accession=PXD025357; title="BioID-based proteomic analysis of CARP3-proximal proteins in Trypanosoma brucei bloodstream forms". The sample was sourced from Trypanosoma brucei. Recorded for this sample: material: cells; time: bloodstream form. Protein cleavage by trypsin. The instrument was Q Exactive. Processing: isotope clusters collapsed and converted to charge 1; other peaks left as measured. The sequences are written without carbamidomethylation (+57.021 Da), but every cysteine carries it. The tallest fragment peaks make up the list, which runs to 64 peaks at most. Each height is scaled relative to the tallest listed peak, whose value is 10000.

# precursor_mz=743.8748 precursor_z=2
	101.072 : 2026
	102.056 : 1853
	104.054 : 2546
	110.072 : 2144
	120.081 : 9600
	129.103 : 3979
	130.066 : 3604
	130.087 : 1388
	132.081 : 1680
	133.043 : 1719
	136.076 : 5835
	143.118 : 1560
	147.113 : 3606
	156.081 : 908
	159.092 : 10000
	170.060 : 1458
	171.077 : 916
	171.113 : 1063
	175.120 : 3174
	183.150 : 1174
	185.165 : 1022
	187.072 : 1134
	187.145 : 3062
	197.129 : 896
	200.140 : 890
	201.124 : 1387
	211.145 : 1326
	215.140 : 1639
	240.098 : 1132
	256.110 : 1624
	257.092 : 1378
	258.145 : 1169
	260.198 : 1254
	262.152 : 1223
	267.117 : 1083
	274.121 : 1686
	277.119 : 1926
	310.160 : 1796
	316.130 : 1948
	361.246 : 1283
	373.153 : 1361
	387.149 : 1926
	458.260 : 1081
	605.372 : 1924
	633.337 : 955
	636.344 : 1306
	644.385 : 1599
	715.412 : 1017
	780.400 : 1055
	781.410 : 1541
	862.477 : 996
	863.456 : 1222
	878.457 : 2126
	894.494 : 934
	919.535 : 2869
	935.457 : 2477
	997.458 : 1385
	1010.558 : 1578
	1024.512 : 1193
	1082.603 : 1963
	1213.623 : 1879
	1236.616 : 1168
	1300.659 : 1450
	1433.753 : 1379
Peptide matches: {"WSMYNSIMLTLK": "firm"}
PTMs: none | Formula: C68H107N15O18S2 | Calculated mass: 1485.7360 Da | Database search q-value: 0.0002 | Precursor neutral mass: 1485.735 Da | Order taken from the database: N5-I7, M8-L9
What each peak is:
* 104.05 = imm(M)
* 129.10 = y1-H2O
* 130.09 = y1-NH3
* 136.08 = imm(Y)
* 147.11 = y1
* 159.09 = imm(W)
* 256.11 = b2-H2O
* 260.20 = y2
* 274.12 = b2
* 361.25 = y3
* 387.15 = b3-H2O
* 605.37 = y5
* 919.54 = y8
* 1082.60 = y9
* 1213.62 = y10
* 1300.66 = y11